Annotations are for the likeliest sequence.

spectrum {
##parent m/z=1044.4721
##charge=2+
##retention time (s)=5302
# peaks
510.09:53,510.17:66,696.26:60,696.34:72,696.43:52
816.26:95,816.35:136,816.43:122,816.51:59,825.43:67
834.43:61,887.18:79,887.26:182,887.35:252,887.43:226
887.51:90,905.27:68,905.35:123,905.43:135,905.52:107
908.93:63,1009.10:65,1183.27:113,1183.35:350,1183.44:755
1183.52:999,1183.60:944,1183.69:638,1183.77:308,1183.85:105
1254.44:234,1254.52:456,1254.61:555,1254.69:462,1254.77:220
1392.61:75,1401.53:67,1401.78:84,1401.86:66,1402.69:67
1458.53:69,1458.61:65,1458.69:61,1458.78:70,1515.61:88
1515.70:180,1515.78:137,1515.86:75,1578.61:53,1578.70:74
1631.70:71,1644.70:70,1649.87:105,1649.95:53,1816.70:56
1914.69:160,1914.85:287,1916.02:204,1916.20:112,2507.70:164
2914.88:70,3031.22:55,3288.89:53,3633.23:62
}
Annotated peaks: 510.17 y4, 696.34 y5, 816.35 b9-H2O, 825.43 y6, 834.43 b9, 887.35 b10-H2O, 905.43 b10, 908.93 y16^2+, 1183.52 y9, 1254.61 y10, 1392.61 b14, 1401.78 y11, 1458.78 y12, 1515.70 y13, 1578.70 b15, 1631.70 b16-H2O, 1644.70 y14, 1649.87 b16, 1816.70 y16, 1916.20 y17
Likeliest peptide: TAVGDEGGFAPNFEWAYEK (very strong, 99%)
Mods: none
Calculated monoisotopic mass: 2086.9272 Da
Precursor mass error: +1.2 ppm
Backbone bonds with an ion: 12 of 18
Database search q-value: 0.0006
Peptide ends: one end was not made by the enzyme
Residues whose order the peaks leave open: T1-A2, G4-D5, P11-F13, Y17-K19

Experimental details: The study's record names Mycoplasmoides genitalium G37 and Mycoplasma mycoides subsp. capri str. GM12. Recorded for this sample: strain: JCVI-Syn3A; material: membrane-enriched cell fraction; genotype: synthetic minimal genome; medium: SP4 medium with 3 mg/mL maltose; time: stationary phase; extract: trypsin/Lys-C digest, C18 cleanup. Proteolytic enzyme: trypsin. Instrument of acquisition: LTQ Orbitrap Velos Pro. Low-resolution MS/MS; allow 0.5 m/z on fragment masses.